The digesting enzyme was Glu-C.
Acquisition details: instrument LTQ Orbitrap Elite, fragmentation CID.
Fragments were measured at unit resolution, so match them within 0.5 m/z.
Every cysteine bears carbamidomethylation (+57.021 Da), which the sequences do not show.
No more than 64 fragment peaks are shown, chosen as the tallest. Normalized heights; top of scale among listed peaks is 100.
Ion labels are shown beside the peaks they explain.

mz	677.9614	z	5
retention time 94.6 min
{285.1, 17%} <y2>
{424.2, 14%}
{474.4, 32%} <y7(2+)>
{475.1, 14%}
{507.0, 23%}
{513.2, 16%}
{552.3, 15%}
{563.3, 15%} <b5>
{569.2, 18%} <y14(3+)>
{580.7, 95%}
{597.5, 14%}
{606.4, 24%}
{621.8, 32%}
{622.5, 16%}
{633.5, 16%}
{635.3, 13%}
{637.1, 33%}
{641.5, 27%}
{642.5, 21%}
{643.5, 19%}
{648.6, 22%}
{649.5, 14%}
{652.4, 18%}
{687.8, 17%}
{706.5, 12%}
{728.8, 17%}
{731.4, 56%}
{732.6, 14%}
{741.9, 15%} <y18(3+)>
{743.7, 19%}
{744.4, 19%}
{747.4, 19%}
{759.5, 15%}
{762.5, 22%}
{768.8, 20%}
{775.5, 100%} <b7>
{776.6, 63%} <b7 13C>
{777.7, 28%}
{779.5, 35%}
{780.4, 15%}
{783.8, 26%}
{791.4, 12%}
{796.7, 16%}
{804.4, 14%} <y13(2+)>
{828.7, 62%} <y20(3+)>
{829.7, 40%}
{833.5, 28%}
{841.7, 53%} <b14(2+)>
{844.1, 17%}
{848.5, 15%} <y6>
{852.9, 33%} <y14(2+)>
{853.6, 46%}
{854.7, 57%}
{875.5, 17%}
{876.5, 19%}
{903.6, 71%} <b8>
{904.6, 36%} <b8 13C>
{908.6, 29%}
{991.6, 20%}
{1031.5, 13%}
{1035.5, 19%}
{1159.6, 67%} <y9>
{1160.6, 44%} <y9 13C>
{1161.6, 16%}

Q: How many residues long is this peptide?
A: 28 amino acid residues.

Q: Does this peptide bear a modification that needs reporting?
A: No, nothing to report.

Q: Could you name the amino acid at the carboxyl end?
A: Glutamate, E.

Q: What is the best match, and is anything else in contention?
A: YVSRGLVKPYYKVQPFSTLPDVYRLMHE
Posterior probability: 0.99
Runners-up: none found

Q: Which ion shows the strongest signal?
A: The peak at m/z 775.5 is the ion b7, which here means the first 7 residues (YVSRGLV), charge 1+.

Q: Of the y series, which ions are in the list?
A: y2, y6, y7, y9, y13, y14, y18 and y20.

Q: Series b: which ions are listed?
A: b5, b7, b8 and b14.

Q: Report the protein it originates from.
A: Alcohol dehydrogenase (adh1, P00332), residues 310 to 337.